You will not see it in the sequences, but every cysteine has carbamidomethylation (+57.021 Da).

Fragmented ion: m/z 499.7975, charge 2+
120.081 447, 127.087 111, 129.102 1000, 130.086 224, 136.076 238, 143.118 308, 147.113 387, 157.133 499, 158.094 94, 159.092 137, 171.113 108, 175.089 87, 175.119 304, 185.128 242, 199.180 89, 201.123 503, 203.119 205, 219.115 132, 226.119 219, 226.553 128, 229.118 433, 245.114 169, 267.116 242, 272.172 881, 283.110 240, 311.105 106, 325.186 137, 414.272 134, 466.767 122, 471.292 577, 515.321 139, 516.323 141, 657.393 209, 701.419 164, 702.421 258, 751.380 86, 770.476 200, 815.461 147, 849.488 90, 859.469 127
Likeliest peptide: VEISVPQVK
Assignment confidence: secure
Elemental formula: C45H79N11O14 | Monoisotopic mass: 997.5808 Da | Intensity explained: 36% | Protein match: Chemotaxis protein CheC, inhibitor of MCP methylation (Ferpe_0180, H9U9Y8) | Residues: 36-44 | Protein's organism: Fervidobacterium pennivorans | Measured neutral mass: 997.580 Da | Stretches of unproven order: V1-E2, S4-V5, P6-V8
Fragment matches: 129.102 = y1-H2O+ | 471.292 = y4+ | 201.123 = a2+ | 229.118 = b2+ | 147.113 = y1+ | 130.086 = y1-NH3+ | 657.393 = y6+ | 770.476 = y7+ | 325.186 = internal VPQ

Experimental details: The material is from Fervidobacterium pennivorans DSM 9078. Sample conditions: strain: DSM 9078; genome: CP003260. Cleaved with trypsin. Analysis was carried out on Orbitrap Exploris 480.